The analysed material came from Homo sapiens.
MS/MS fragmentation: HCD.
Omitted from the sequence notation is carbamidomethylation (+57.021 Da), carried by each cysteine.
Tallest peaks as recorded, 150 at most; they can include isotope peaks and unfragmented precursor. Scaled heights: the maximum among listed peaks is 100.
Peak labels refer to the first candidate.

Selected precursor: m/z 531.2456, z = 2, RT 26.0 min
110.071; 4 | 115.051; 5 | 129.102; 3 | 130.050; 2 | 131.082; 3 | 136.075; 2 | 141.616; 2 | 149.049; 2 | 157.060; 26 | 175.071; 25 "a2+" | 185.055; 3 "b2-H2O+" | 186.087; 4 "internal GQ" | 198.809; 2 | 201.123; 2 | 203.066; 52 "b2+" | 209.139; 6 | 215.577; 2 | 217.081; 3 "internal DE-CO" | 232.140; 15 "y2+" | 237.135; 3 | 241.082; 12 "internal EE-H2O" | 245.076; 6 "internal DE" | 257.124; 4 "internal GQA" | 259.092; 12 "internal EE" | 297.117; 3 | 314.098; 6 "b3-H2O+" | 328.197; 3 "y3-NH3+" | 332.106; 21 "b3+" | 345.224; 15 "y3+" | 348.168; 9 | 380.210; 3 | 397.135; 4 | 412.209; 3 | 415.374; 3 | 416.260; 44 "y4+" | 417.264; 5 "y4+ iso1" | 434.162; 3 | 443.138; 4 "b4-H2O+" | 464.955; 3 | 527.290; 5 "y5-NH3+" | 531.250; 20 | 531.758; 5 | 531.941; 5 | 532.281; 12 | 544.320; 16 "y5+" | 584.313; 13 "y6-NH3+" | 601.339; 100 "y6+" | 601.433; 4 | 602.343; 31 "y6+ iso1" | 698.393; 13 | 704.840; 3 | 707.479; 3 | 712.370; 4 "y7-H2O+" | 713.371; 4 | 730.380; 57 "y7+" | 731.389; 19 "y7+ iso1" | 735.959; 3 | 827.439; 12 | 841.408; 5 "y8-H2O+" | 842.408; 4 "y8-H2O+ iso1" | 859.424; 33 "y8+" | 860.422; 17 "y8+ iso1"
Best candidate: SDEEGQALRG
Confidence: 99%
Monoisotopic mass: 1060.4785 Da | Explained intensity: 75% | Taxon: Homo sapiens | Neutral mass: 1060.477 Da